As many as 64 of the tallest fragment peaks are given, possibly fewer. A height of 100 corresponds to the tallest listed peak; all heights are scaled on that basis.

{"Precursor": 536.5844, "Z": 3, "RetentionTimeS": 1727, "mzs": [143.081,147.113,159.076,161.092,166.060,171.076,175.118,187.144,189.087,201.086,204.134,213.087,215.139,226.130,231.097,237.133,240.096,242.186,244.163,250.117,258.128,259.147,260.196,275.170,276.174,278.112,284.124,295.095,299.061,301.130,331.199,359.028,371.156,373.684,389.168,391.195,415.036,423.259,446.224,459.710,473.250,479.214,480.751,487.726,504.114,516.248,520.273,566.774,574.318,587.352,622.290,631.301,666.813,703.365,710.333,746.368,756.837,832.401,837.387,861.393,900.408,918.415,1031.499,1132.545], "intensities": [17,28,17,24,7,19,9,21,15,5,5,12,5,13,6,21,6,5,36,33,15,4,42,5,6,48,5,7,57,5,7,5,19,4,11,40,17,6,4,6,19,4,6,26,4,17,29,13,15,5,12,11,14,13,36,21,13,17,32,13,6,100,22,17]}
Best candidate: STSAETIGDGDKDSPK
How sure: 0.99
Modified residues: none; Elemental formula: C64H106N18O30; Calculated monoisotopic mass: 1606.7322 Da; Precursor error: -0.5 ppm; Share of listed intensity explained: 48%; Bonds covered: 13 of 15; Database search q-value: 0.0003; Observed mass: 1606.731 Da
Marked peaks: 147.113 -> y1 | 244.163 -> y2 | 331.199 -> y3 | 446.224 -> y4 | 574.318 -> y5 | 746.368 -> y7 | 373.684 -> y7(2+) | 861.393 -> y8 | 918.415 -> y9 | 459.710 -> y9(2+) | 1031.499 -> y10 | 516.248 -> y10(2+) | 1132.545 -> y11 | 566.774 -> y11(2+) | 631.301 -> y12(2+) | 666.813 -> y13(2+) | 710.333 -> y14(2+) | 189.087 -> b2 | 900.408 -> y9-18 | 622.290 -> y12-18(2+) | 171.076 -> b2-18 | 161.092 -> a2 | 159.076 -> internal SA | 187.144 -> internal TI-28 | 201.086 -> internal AE | 213.087 -> internal ET-18 | 215.139 -> internal TI | 231.097 -> internal ET | 389.168 -> internal TSAE

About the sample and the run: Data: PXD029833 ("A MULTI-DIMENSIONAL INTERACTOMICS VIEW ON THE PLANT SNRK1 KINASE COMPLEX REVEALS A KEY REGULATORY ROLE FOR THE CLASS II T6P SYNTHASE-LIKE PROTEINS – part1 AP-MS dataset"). The sample material stems from Arabidopsis thaliana. The sample was digested using trypsin.